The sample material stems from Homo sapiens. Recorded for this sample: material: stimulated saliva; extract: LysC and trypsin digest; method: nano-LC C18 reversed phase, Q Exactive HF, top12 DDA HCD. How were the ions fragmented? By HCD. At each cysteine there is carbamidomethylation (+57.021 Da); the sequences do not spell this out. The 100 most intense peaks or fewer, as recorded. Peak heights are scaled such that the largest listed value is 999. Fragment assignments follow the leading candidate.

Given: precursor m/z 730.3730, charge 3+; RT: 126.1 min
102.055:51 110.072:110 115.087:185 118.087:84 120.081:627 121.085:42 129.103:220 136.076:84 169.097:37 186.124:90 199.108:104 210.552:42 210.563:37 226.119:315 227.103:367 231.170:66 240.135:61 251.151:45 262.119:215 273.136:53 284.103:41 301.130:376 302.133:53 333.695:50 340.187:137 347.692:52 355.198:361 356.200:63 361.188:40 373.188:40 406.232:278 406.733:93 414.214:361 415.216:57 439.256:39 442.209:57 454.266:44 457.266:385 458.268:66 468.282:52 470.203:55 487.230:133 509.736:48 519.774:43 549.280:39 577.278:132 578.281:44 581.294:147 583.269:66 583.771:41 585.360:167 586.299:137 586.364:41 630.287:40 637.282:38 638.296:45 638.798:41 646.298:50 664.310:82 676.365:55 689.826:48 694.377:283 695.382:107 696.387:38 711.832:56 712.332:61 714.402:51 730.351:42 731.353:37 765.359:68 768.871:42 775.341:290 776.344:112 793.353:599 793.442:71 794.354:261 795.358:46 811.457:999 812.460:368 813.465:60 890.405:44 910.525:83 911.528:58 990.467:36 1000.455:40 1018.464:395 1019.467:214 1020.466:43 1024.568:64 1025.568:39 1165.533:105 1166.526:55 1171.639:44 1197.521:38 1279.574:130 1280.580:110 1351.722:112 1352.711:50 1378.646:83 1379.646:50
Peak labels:
* 118.09 = y1
* 231.17 = y2
* 457.27 = y4
* 585.36 = y5
* 714.40 = y6
* 811.46 = y7
* 406.23 = y7++
* 910.53 = y8
* 1024.57 = y9
* 1171.64 = y10
* 301.13 = b2
* 414.21 = b3
* 577.28 = b4
* 664.31 = b5
* 793.35 = b6
* 890.41 = b7
* 1018.46 = b8
* 509.74 = b8++
* 1165.53 = b9
* 583.27 = b9++
* 1279.57 = b10
* 1378.65 = b11
* 689.83 = b11++
* 439.26 = y4-H2O
* 793.44 = y7-H2O
* 646.30 = b5-H2O
* 775.34 = b6-H2O
* 1000.46 = b8-H2O
* 273.14 = a2
* 549.28 = a4
* 765.36 = a6
* 990.47 = a8
* 199.11 = int EP-CO
* 226.12 = int PQ
* 227.10 = int EP
* 251.15 = int HL
* 262.12 = int FN
* 340.19 = int PEL
* 355.20 = int PEK
* 361.19 = int FNV
* 373.19 = int PQF
* 454.27 = int VPEK
* 468.28 = int KPEL
* 487.23 = int PQFN
* 581.29 = int PEKPE
* 586.30 = int PQFNV
* 694.38 = int PEKPEL
* 102.06 = imm E
* 110.07 = imm H
* 120.08 = imm F
* 136.08 = imm Y
* 121.09 = imm F isotope
* 302.13 = b2 isotope
* 356.20 = int PEK isotope
* 406.73 = y7++ isotope
* 415.22 = b3 isotope
* 458.27 = y4 isotope
* 578.28 = b4 isotope
* 583.77 = b9++ isotope
* 586.36 = y5 isotope
* 695.38 = int PEKPEL isotope
* 696.39 = int PEKPEL 2nd isotope
* 776.34 = b6-H2O isotope
* 794.35 = b6 isotope
* 795.36 = b6 2nd isotope
* 812.46 = y7 isotope
* 813.47 = y7 2nd isotope
* 911.53 = y8 isotope
* 1019.47 = b8 isotope
* 1020.47 = b8 2nd isotope
* 1025.57 = y9 isotope
* 1280.58 = b10 isotope
* 1379.65 = b11 isotope
Best hit: YHLYSEPQFNVPEKPELV (prob. 99%)
Calculated mass: 2188.0841 Da
Error: +6.0 ppm
Organism: Homo sapiens
Precursor neutral mass: 2188.097 Da
Order taken from the database: Y1-H2, P15-E16